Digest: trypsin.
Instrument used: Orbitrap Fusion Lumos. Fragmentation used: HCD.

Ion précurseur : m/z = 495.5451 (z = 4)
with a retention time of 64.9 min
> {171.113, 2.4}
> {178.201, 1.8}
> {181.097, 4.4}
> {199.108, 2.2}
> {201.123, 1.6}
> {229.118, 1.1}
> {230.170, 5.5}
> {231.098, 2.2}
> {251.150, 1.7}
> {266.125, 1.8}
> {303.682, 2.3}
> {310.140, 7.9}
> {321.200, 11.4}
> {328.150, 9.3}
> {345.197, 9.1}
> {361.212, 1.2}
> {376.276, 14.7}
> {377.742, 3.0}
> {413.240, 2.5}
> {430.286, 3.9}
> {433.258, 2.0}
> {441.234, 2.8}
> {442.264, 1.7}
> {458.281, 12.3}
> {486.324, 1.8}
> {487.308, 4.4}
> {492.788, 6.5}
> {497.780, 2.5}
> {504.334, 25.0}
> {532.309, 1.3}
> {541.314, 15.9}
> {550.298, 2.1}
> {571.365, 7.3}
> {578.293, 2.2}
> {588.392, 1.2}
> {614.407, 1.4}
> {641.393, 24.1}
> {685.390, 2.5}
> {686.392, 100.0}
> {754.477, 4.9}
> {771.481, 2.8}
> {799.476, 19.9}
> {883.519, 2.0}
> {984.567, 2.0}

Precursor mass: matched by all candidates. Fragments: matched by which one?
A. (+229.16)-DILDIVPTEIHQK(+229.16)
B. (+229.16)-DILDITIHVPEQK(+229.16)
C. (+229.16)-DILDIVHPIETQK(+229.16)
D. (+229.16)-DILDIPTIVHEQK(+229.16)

A = (+229.16)-DILDIVPTEIHQK(+229.16).

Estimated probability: 0.99
Assigned peaks: 376.276 -> y1 | 504.334 -> y2 | 641.393 -> y3 | 321.200 -> y3(2+) | 754.477 -> y4 | 377.742 -> y4(2+) | 883.519 -> y5 | 442.264 -> y5(2+) | 984.567 -> y6 | 492.788 -> y6(2+) | 541.314 -> y7(2+) | 361.212 -> y7(3+) | 345.197 -> b1 | 458.281 -> b2 | 571.365 -> b3 | 686.392 -> b4 | 799.476 -> b5 | 486.324 -> y2-18 | 487.308 -> y2-17 | 433.258 -> y5-18(2+) | 532.309 -> y7-18(2+) | 430.286 -> a2 | 771.481 -> a5 | 171.113 -> int PT-28 | 181.097 -> int PT-18 | 199.108 -> int PT | 201.123 -> int LD-28 | 229.118 -> int LD | 231.098 -> int TE | 251.150 -> int IH | 266.125 -> int HQ | 310.140 -> int PTE-18 | 328.150 -> int PTE | 441.234 -> int PTEI | 578.293 -> int PTEIH | 230.170 -> tag ion